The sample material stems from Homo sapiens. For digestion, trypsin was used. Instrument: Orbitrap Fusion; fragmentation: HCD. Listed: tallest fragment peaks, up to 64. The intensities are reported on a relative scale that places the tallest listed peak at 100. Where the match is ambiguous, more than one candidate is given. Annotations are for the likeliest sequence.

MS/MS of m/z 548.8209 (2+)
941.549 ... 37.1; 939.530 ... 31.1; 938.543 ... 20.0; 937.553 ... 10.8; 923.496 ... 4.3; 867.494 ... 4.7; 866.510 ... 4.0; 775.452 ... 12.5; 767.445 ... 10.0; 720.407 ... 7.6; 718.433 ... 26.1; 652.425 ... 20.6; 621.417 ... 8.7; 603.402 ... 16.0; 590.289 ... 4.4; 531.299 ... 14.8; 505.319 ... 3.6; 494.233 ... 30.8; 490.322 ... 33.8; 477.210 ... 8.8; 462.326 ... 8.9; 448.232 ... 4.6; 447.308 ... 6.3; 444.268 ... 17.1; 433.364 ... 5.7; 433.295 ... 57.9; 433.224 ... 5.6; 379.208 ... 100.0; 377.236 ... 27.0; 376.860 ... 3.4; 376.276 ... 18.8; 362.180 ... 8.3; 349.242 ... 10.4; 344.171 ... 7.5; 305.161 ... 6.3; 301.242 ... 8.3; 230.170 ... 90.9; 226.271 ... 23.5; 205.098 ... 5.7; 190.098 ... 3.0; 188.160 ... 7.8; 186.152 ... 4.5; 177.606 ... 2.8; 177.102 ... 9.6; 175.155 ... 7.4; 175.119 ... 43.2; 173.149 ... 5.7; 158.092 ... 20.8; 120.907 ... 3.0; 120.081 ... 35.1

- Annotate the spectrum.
  y(1) +R 175.119; y(3) +GF 379.208; y(4) +N[Deamidated] 494.233; y(6) +LL 720.407; b(1) +[TMT6plex]-F 377.236; b(2) +L 490.322; b(3) +L 603.402; b(4) +N[Deamidated] 718.433; b(5) +G 775.452; y(1)-NH3 158.092; y(2)-NH3 305.161; y(3)-NH3 362.180; y(4)-NH3 477.210; y(5)-NH3 590.289; a(1) 349.242; a(2) 462.326; internal GF-CO 177.102; internal GF 205.098; imm F 120.081; tag ion 230.170

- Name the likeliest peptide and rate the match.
    [TMT6plex]-FLLN[Deamidated]GFR, probability 0.99

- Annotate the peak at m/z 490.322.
  m/z 490.322 corresponds to b(2), i.e. the first 2 residues (FL), charge 1+.

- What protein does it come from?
  RAF proto-oncogene serine/threonine-protein kinase (RAF1, P04049), residues 158 to 164.

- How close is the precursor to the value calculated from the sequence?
  The m/z calculates to 548.8213, so the error is -0.7 ppm.